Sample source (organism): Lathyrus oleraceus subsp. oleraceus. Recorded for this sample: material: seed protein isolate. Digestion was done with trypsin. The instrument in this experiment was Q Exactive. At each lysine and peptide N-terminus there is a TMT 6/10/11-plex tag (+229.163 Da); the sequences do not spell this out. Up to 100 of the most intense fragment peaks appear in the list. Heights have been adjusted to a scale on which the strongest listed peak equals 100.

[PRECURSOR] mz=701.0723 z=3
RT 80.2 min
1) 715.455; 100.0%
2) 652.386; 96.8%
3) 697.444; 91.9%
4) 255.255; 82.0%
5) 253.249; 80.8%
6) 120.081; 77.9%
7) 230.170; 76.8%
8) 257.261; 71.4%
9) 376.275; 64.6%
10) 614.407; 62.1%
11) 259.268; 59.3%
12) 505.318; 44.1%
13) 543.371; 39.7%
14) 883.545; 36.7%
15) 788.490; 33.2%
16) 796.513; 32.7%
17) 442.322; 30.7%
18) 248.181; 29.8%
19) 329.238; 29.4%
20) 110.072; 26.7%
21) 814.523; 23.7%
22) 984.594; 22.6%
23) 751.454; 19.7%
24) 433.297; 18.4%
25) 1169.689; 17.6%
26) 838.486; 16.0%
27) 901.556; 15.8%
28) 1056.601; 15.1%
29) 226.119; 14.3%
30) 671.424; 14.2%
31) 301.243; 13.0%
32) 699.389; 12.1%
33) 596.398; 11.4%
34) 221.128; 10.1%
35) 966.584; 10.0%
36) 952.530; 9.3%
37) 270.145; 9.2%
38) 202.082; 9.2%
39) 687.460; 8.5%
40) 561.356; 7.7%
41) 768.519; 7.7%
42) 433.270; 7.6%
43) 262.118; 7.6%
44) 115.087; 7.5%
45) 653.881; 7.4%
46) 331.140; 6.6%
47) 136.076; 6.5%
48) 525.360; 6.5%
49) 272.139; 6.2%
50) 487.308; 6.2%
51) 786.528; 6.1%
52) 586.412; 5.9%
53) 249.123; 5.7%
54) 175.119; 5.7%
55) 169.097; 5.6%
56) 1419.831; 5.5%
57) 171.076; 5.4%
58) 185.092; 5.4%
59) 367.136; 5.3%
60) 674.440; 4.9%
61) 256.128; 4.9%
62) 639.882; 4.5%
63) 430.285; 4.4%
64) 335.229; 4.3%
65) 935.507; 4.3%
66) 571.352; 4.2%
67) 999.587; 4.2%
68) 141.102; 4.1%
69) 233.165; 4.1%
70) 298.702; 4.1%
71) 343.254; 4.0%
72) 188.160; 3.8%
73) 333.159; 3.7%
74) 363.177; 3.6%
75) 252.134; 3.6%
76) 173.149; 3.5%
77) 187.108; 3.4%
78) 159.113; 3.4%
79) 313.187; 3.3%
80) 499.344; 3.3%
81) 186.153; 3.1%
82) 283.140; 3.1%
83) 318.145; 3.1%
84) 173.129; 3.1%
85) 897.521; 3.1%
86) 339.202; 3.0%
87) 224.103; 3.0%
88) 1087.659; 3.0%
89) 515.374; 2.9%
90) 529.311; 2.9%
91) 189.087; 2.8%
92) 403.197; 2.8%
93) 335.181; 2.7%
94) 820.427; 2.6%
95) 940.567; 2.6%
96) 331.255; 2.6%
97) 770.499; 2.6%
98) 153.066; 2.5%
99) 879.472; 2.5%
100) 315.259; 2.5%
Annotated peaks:
376.275 y1 +K
505.318 y2 +E
652.386 y3 +F
751.454 y4 +V
838.486 y5 +S
952.530 y6 +N
329.238 b1 +V
442.322 b2 +L
543.371 b3 +T
614.407 b4 +A
715.455 b5 +T
814.523 b6 +V
901.556 b7 +S
487.308 y2-H2O
935.507 y6-NH3
525.360 b3-H2O
596.398 b4-H2O
697.444 b5-H2O
796.513 b6-H2O
883.545 b7-H2O
984.594 b8-H2O
301.243 a1
515.374 a3
586.412 a4
687.460 a5
786.528 a6
159.113 int VS-CO
169.097 int VS-H2O
171.076 int ST-H2O
187.108 int VS
189.087 int ST
202.082 int NS
221.128 int TF-CO
249.123 int TF
262.118 int FN
120.081 imm F
230.170 whole tag
Rank 1: VLTATVSTFNSVFEK (0.99)
PTMs: only the fixed ones; Formula: C91[13C]8H159N19[15N]2O28; Theoretical neutral mass: 2100.1873 Da; Share of listed intensity explained: 59%; Backbone bonds with an ion: 13 of 14; Protein: Thioredoxin-like protein Clot (KIW84_055715, A0A9D4WYL1); Position in protein: 5-19; Neutral mass: 2100.195 Da; Order not shown by the fragments: T8-F9